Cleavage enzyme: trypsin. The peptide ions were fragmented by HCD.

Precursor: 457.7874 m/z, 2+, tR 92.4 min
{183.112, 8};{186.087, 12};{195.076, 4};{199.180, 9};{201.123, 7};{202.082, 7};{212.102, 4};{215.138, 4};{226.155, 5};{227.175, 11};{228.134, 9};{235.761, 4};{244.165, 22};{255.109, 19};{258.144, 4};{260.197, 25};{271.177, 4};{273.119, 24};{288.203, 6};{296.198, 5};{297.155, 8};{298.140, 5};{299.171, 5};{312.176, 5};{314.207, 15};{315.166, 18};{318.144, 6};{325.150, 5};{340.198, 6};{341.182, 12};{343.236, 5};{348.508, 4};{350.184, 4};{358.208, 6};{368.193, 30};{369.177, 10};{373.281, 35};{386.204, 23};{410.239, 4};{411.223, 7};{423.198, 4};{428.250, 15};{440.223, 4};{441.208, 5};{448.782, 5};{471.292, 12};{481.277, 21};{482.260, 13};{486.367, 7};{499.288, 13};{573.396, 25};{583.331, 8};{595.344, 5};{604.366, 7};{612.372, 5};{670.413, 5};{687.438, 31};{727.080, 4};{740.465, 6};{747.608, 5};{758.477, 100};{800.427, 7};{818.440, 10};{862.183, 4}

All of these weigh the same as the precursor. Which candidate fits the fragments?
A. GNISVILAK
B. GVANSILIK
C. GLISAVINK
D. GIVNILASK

The answer is GVANSILIK, option B. How many b and y ions match? 0 for A, 7 for B, 0 for C and 0 for D.

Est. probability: 99%
Annotation:
y2 260.197
y3 373.281
y4 486.367
y5 573.396
y6 687.438
y7 758.477
b3 228.134
y6-17 670.413
y7-18 740.465
b4-17 325.150
parent-18^2 448.782
internal-ANS-18 255.109
internal-ANS 273.119
internal-SIL-18 296.198
internal-NSI-18 297.155
internal-SIL 314.207
internal-NSI 315.166
internal-ANSI 386.204
internal-NSIL 428.250